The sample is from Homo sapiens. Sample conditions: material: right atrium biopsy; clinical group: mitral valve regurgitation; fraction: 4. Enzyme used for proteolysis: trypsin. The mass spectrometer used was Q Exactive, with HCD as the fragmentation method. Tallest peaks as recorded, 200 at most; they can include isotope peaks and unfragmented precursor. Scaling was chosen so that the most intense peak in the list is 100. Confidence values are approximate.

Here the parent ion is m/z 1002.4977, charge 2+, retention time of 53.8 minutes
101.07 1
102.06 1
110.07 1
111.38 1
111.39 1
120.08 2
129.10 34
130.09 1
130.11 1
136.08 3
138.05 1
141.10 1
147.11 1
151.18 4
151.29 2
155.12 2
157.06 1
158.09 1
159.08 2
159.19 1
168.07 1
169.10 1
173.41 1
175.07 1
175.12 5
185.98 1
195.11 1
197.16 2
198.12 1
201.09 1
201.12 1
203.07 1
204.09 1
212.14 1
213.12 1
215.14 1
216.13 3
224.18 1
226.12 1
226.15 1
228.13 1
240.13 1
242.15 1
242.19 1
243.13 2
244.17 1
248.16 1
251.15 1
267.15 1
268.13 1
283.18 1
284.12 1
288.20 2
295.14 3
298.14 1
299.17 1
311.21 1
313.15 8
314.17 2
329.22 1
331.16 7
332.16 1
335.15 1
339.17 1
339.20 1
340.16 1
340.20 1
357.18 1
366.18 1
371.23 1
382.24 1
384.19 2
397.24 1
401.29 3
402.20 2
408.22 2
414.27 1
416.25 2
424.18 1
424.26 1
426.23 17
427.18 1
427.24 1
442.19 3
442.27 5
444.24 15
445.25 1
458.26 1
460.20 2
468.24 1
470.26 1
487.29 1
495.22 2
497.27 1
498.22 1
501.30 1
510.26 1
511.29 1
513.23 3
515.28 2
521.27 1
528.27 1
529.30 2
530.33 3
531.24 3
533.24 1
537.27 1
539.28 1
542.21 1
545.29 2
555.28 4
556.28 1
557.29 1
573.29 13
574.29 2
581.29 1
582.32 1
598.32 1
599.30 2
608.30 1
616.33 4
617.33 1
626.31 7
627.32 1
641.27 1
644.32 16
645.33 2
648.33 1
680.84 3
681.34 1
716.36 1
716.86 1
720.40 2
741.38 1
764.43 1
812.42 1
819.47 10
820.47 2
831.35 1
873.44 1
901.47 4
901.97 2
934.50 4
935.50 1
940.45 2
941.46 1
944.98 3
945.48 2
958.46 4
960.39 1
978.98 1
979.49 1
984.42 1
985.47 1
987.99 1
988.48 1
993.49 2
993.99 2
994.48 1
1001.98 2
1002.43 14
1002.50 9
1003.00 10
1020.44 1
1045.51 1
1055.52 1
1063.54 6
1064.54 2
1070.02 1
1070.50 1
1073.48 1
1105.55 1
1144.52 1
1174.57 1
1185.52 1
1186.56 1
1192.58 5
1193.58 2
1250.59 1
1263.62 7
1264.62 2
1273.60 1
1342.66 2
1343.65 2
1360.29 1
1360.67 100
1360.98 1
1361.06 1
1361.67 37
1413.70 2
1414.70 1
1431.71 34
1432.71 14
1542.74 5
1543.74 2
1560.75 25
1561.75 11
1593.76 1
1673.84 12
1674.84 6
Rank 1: DSKLEAPAEEDVW[+3.9949]EILR, highly likely
Mods: oxidation to kynurenine on W13 | Explained intensity: 75% | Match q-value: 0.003 | Protein's organism: Homo sapiens | Observed mass: 2002.981 Da | Residues the ladder does not order: none
Fragment assignments:
| m/z | ion |
|---|---|
| 102.06 | imm(E) |
| 141.10 | int. AP-CO |
| 158.09 | y1-NH3 |
| 169.10 | int. AP |
| 175.07 | a2 |
| 175.12 | y1 |
| 198.12 | int. SK-H2O |
| 201.09 | int. EA |
| 203.07 | b2 |
| 215.14 | int. LE-CO |
| 216.13 | int. SK |
| 240.13 | int. APA |
| 242.19 | int. KL |
| 243.13 | int. LE |
| 288.20 | y2 |
| 298.14 | int. EAP |
| 311.21 | int. SKL-H2O |
| 313.15 | b3-H2O |
| 314.17 | int. LEA |
| 329.22 | int. SKL |
| 331.16 | b3 |
| 332.16 | b3 M+1 |
| 371.23 | int. KLE |
| 401.29 | y3 |
| 416.25 | a4 |
| 426.23 | b4-H2O |
| 427.18 | int. PAEE |
| 427.24 | b4-H2O M+1 |
| 442.27 | int. KLEA |
| 444.24 | b4 |
| 445.25 | b4 M+1 |
| 458.26 | int. SKLE |
| 530.33 | y4 |
| 542.21 | int. PAEED |
| 545.29 | a5 |
| 555.28 | b5-H2O |
| 556.28 | b5-H2O M+1 |
| 573.29 | b5 |
| 574.29 | b5 M+1 |
| 616.33 | a6 |
| 617.33 | a6 M+1 |
| 626.31 | b6-H2O |
| 627.32 | b6-H2O M+1 |
| 641.27 | int. PAEEDV |
| 644.32 | b6 |
| 645.33 | b6 M+1 |
| 680.84 | y11++ |
| 681.34 | y11++ M+1 |
| 716.36 | y12++ |
| 716.86 | y12++ M+1 |
| 720.40 | y5 |
| 741.38 | b7 |
| 812.42 | b8 |
| 819.47 | y6 |
| 820.47 | y6 M+1 |
| 901.47 | y15++ |
| 901.97 | y15++ M+1 |
| 934.50 | y7 |
| 935.50 | y7 M+1 |
| 944.98 | y16++ |
| 945.48 | y16++ M+1 |
| 993.49 | parent-H2O++ |
| 993.99 | parent-H2O++ M+1 |
| 994.48 | parent-H2O++ M+2 |
| 1002.50 | parent++ |
| 1003.00 | parent++ M+1 |
| 1063.54 | y8 |
| 1064.54 | y8 M+1 |
| 1070.50 | b10 |
| 1174.57 | y9-H2O |
| 1185.52 | b11 |
| 1192.58 | y9 |
| 1263.62 | y10 |
| 1264.62 | y10 M+1 |
| 1342.66 | y11-H2O |
| 1343.65 | y11-NH3 |
| 1360.67 | y11 |
| 1361.67 | y11 M+1 |
| 1413.70 | y12-H2O |
| 1414.70 | y12-H2O M+1 |
| 1431.71 | y12 |
| 1432.71 | y12 M+1 |
| 1542.74 | y13-H2O |
| 1543.74 | y13-H2O M+1 |
| 1560.75 | y13 |
| 1561.75 | y13 M+1 |
| 1673.84 | y14 |
| 1674.84 | y14 M+1 |